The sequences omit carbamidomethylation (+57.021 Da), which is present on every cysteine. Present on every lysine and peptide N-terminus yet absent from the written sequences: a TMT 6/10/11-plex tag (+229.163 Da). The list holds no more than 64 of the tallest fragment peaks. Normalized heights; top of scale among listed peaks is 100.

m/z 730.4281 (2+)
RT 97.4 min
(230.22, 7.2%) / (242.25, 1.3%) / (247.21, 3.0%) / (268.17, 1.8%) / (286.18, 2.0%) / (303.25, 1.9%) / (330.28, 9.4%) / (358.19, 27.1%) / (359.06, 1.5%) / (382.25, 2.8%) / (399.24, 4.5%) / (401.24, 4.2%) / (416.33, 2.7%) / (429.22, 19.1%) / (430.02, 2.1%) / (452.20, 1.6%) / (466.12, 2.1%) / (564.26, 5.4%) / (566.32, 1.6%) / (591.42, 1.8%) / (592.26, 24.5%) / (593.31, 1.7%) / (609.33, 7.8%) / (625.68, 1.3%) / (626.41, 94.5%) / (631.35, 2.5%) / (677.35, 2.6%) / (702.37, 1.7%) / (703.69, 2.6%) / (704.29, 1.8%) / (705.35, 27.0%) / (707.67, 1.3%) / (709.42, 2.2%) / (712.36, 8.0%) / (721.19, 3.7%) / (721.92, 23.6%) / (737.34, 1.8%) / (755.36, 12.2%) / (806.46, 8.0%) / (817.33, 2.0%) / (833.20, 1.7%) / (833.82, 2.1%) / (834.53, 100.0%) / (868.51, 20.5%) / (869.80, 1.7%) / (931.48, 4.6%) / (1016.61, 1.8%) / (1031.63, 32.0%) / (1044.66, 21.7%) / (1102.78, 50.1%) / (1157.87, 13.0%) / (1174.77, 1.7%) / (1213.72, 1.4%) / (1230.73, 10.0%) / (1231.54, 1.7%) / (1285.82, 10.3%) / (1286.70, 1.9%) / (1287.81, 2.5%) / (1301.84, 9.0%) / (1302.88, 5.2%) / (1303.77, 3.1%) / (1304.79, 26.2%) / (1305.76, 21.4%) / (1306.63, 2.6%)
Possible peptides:
1) QAYLEPILQR (0.99)
PTMs: only the fixed ones
Backbone bonds with an ion: 9 of 9
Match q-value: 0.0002
Organism: Paratrimastix pyriformis
Measured neutral mass: 1458.842 Da
Residues whose order the peaks leave open: none
Ion assignments:
330.28,a1
358.19,b1
359.06,b1 M+1
399.24,y3-NH3
401.24,a2
416.33,y3
429.22,b2
564.26,a3
592.26,b3
593.31,b3 M+1
609.33,y5-NH3
626.41,y5
677.35,a4
705.35,b4
755.36,y6
806.46,a5
817.33,b5-NH3
834.53,b5
868.51,y7
931.48,b6
1031.63,y8
1044.66,b7
1102.78,y9
1157.87,b8
1285.82,b9
1286.70,b9 M+1

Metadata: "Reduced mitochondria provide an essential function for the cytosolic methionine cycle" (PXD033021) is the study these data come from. The sample analysed here came from Paratrimastix pyriformis. The digesting enzyme was trypsin. Which instrument and fragmentation? Orbitrap Fusion and CID. Low-resolution MS/MS; allow 0.5 m/z on fragment masses.